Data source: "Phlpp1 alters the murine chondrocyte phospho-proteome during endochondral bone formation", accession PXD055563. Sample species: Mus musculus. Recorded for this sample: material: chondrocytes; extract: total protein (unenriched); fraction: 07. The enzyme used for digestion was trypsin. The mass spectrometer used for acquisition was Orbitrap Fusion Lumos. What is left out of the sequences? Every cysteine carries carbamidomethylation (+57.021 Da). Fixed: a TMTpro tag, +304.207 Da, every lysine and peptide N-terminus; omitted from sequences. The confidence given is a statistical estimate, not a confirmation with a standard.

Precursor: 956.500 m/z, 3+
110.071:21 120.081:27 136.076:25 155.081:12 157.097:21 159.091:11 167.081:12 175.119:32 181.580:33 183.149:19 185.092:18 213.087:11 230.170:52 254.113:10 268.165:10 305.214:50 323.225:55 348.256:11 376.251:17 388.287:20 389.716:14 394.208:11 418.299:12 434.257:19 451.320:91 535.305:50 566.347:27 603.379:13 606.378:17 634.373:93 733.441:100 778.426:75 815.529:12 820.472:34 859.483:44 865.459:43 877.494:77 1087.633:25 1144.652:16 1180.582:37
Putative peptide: ETVVSGPLGVEDISPSMSPDDK (confidence 0.99)
Mods: only the fixed ones | Theoretical neutral mass: 2866.4767 Da | Intensity explained: 70% | Bond coverage: 13 of 21 | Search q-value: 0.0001 | Stretches of unproven order: P7-L8, V10-S14, P15-M17, P19-D20
Annotated peaks: 451.32: y1, 566.35: y2, 778.43: y4, 389.72: y4^2, 865.46: y5, 1180.58: y8, 434.26: b1, 535.31: b2, 634.37: b3, 733.44: b4, 820.47: b5, 877.49: b6, 1087.63: b8, 1144.65: b9, 859.48: b6-H2O, 606.38: a3, 155.08: internal GP, 157.10: internal GV, 167.08: internal SP-H2O, 185.09: internal SP, 213.09: internal PD, 268.17: internal GPL, 305.21: whole tag